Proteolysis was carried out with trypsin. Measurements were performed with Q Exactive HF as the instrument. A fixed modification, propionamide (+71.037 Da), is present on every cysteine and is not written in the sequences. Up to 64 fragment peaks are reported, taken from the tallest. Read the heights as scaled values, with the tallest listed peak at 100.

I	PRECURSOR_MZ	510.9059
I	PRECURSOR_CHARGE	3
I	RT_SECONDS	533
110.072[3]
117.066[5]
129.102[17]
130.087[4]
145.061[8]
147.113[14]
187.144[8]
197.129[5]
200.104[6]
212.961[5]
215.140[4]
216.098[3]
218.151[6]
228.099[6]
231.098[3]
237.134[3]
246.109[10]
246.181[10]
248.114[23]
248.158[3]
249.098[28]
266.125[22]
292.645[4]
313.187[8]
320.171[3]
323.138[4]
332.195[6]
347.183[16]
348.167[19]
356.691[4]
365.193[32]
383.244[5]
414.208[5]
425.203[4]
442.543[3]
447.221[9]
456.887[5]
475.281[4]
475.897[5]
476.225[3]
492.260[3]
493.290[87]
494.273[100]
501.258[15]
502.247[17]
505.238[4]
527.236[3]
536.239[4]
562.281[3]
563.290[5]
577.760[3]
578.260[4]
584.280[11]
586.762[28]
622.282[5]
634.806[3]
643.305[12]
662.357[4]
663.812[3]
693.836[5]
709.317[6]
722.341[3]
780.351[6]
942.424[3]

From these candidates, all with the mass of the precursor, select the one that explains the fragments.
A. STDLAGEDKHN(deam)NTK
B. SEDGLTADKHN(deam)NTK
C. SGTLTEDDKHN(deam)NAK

Candidate C. The matched b and y ions number 3 for A, 3 for B and 16 for C.

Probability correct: 0.90
Alternatives: SGTLTEDDKHNN(deam)AK (0.10)
Labelled peaks (top candidate):
586.762 y10^2+
129.102 y1-H2O
147.113 y1
643.305 y11^2+
584.280 y5
246.109 b3
447.221 y4
145.061 b2
218.151 y2
332.195 y3
228.099 b3-H2O
693.836 y12^2+
414.208 y7^2+
117.066 a2
292.645 y5^2+
536.239 y9^2+
505.238 p-NH3^3+
578.260 y10-H2O^2+ 13C
130.087 y1-NH3
356.691 y6^2+
110.072 imm. H
942.424 y8
722.341 y13^2+
577.760 y10-H2O^2+
527.236 y9-H2O^2+